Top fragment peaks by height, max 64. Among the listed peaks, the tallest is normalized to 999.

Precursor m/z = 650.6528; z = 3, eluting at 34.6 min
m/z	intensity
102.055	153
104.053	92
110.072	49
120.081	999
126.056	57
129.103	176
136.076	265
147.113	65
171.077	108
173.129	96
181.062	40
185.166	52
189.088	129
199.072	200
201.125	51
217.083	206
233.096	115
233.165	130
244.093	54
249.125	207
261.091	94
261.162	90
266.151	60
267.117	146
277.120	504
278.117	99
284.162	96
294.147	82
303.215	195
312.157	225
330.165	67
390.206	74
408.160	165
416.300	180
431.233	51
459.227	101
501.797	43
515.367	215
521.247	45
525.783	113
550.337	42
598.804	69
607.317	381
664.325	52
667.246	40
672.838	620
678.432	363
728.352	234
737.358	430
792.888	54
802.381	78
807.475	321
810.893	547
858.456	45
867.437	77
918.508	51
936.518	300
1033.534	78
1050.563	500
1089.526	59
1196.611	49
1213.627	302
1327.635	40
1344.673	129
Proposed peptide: ESIFEMYNEEYVIRK
Assignment confidence: 50%
Also possible: ESIFEMYNEEYVLRK 50%
Peak labels (best match):
147.113 y1
303.215 y2
416.300 y3
515.367 y4
678.432 y5
807.475 y6
936.518 y7
1050.563 y8
525.783 y8^2+
1213.627 y9
607.317 y9^2+
1344.673 y10
672.838 y10^2+
737.358 y11^2+
810.893 y12^2+
867.437 y13^2+
217.083 b2
330.165 b3
129.103 y1-18
918.508 y7-18
1033.534 y8-17
598.804 y9-17^2+
1327.635 y10-17
664.325 y10-17^2+
728.352 y11-18^2+
802.381 y12-17^2+
199.072 b2-18
312.157 b3-18
459.227 b4-18
102.055 a1
189.088 a2
173.129 int. SI-28
201.125 int. SI
233.096 int. EM-28
233.165 int. IF-28
244.093 int. NE
249.125 int. FE-28
261.091 int. EM
261.162 int. IF
277.120 int. FE
278.117 int. YN
390.206 int. IFE
408.160 int. FEM
521.247 int. IFEM
104.053 immonium M
120.081 immonium F
136.076 immonium Y

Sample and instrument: Organisms in this study: Nitratidesulfovibrio vulgaris str. Hildenborough and Methanococcus maripaludis S2. Sample conditions: material: whole cells; medium: CCMA medium, anaerobic, 37 °C; time: stationary phase. Peptides were produced with trypsin as the protease. Instrument: Orbitrap Exploris 480 (fragmentation by HCD).